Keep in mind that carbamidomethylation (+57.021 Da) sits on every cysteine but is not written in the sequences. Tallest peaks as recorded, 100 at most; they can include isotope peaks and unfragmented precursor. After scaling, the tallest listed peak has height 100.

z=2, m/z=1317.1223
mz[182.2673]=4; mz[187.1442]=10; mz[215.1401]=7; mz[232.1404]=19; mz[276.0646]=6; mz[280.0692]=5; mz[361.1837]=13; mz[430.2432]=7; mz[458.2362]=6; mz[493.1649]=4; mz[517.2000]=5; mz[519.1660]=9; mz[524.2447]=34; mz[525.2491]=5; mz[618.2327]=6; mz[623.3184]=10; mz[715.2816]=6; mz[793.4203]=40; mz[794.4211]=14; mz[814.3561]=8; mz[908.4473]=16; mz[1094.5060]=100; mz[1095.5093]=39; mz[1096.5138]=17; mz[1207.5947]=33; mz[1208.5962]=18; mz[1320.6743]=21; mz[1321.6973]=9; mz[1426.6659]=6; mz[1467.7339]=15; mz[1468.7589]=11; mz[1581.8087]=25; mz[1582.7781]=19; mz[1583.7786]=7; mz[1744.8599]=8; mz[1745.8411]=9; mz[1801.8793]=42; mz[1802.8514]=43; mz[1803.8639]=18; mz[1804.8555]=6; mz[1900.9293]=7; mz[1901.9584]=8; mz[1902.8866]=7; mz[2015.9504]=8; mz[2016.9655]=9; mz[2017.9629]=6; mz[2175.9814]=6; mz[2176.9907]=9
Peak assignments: 232.14 y2 +GR, 361.18 y3 +E, 524.24 y4 +Y, 623.32 y5 +V, 793.42 y7 +GL, 908.45 y8 +D, 1094.51 y10 +GE, 1207.59 y11 +I, 1320.67 y12 +L, 1467.73 y13 +F, 1581.81 y14 +N, 1744.86 y15 +Y, 1801.88 y16 +G, 1900.93 y17 +V, 2015.95 y18 +D, 2175.98 y19 +C, 215.14 b2 +TL, 458.24 b4 +GW, 1426.67 b12, 715.28 b6-H2O, 814.36 b7-H2O, 187.14 a2, 430.24 a4, 276.06 CD internal, 519.17 GWCD internal, 525.25 y4 isotope, 794.42 y7 isotope, 1095.51 y10 isotope, 1096.51 y10 2nd isotope, 1208.60 y11 isotope, 2016.97 y18 isotope, 2017.96 y18 2nd isotope, 2176.99 y19 isotope
Candidate: TLGWCDVGYNFLIGEDGLVYEGR [99%]
PTMs: only the fixed ones | Elemental formula: C119H173N29O37S | Calculated monoisotopic mass: 2632.2268 Da | Precursor mass error: +1.2 ppm | Explained intensity: 78% | Protein's organism: Homo sapiens

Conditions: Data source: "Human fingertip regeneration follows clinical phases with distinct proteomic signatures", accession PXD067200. The sample comes from Homo sapiens. Experimental condition: material: wound fluid; clinical group: fingertip amputation wound; treatment: silicone finger cap. Protein digestion was performed with trypsin. Instrument = Q Exactive HF.